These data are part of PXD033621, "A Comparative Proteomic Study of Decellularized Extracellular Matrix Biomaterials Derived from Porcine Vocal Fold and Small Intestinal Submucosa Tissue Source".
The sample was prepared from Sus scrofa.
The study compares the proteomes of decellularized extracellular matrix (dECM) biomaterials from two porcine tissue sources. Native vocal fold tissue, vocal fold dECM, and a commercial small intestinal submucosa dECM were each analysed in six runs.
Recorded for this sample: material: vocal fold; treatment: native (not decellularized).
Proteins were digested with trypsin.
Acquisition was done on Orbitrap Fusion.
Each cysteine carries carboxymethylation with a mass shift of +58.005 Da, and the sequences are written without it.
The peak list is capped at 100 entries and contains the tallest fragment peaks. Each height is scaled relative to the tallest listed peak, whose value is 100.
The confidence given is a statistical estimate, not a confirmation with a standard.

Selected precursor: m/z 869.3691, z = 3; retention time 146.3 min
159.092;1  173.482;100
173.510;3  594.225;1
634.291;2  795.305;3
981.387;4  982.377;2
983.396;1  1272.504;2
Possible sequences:
1. GDCFILDLGNDIYQWCGSNSNR: 0.60
Ions assigned: y6 634.291 | y7 795.305 | y8 981.387 | y10 1272.504 | b5 594.225 | imm(W) 159.092